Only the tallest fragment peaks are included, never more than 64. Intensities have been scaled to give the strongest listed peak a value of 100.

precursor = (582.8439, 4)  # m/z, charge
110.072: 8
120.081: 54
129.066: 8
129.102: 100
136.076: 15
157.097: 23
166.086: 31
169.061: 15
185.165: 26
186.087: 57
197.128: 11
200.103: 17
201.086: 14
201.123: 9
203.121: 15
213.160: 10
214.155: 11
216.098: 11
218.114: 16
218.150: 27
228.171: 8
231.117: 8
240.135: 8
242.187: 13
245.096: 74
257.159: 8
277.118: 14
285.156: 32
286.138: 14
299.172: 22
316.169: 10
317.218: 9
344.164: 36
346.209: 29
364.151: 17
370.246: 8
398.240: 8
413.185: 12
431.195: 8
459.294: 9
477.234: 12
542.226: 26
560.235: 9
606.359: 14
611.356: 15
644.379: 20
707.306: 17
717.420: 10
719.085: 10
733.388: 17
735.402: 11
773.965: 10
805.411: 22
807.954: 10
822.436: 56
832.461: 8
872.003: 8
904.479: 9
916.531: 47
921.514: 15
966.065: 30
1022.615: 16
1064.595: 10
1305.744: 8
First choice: VGQIVGEVLKQLTEEKFIVKA
Reliability: very strong, 99%
Modified residues: none; Calculated mass: 2327.3464 Da; Mass error: +0.0 ppm; Explained intensity: 39%; Cleavages seen: 10 of 20; Protein match: 26S proteasome regulatory subunit 10B (PSMC6, P62333); Position in protein: 53-73; Organism: Homo sapiens; Precursor neutral mass: 2327.346 Da
Peak labels: 120.081 imm(F), 129.102 a2, 157.097 b2, 201.123 y2-17, 218.150 y2, 257.159 a3, 285.156 b3, 286.138 int. VGE, 299.172 int. GQI, 317.218 y3, 370.246 a4, 398.240 b4, 611.356 y16(3+), 644.379 y17(3+), 717.420 y12(2+), 773.965 y13(2+), 916.531 y16(2+), 966.065 y17(2+), 1022.615 y18(2+), 1064.595 y9, 1305.744 y11

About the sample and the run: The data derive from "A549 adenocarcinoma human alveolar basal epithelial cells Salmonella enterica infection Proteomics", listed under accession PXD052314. Species listed for the study: Escherichia coli and Homo sapiens. The sample: strain: A549; material: cells. A protease was not used on the sample before the peptides were measured. Instrument = Orbitrap Exploris 480; fragmentation = HCD.